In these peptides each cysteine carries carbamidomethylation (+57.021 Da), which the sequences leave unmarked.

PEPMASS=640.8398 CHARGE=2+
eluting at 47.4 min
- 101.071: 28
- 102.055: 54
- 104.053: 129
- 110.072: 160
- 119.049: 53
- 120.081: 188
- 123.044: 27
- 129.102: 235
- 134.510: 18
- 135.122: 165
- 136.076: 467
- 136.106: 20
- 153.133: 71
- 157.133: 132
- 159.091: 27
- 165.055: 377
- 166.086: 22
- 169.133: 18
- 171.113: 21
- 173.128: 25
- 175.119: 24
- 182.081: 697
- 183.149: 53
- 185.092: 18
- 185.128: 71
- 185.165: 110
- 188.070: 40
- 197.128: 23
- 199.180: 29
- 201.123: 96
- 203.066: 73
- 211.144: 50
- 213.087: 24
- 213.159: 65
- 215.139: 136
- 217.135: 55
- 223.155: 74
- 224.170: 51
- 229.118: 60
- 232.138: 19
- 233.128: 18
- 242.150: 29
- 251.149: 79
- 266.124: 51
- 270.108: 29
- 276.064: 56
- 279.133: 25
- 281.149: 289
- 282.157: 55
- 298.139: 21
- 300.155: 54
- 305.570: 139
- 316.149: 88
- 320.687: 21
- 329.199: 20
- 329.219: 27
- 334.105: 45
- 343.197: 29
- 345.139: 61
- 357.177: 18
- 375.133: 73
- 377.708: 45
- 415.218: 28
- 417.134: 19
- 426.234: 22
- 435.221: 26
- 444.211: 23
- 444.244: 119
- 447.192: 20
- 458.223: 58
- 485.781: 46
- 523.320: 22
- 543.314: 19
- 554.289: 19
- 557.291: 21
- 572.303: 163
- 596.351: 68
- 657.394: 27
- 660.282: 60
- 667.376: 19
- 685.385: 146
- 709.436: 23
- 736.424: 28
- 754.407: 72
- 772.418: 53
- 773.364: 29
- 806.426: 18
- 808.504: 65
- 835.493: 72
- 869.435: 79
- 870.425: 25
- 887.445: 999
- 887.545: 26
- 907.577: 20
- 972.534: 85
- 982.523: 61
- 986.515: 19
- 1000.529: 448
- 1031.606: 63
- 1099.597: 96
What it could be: {"KVTDQISDIVY": "almost certain, 99%"}
PTMs: none
Chemical formula: C57H93N13O20
Precursor mass error: -0.7 ppm
Share of listed intensity explained: 57%
Bond coverage: 8 of 10
Source protein: Nebulin (Neb, A0A571BF58)
Protein positions: 5558-5568
Cleavage: one end was not made by the enzyme
Matched peaks: 101.071: Imm-Q, 136.076: Imm-Y, 173.128: VT-CO internal, 182.081: y1, 185.165: IV-CO internal, 201.123: VT internal, 203.066: SD internal, 211.144: b2-NH3, 213.159: IV internal, 229.118: DI internal, 242.150: QI internal, 281.149: y2, 298.139: VTD-H2O internal, 316.149: VTD internal, 329.219: b3, 343.197: b6^2, 345.139: TDQ internal, 357.177: DQI internal, 377.708: b7-H2O^2, 415.218: SDIV internal, 426.234: b4-H2O, 435.221: b8-H2O^2, 444.211: VTDQ internal, 444.244: b4, 458.223: TDQI internal, 554.289: b5-H2O, 572.303: b5, 657.394: a6, 667.376: b6-H2O, 685.385: b6, 754.407: b7-H2O, 772.418: b7, 869.435: b8-H2O, 870.425: b8-NH3, 887.445: b8, 972.534: a9, 982.523: b9-H2O, 1000.529: b9, 1099.597: b10

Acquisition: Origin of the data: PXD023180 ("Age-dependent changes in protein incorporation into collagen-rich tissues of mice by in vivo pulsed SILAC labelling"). The sample under study is from Mus musculus. Conditions of this sample: treatment: pulsed SILAC heavy lysine diet. Protein cleavage by trypsin. The spectra were recorded with HCD fragmentation.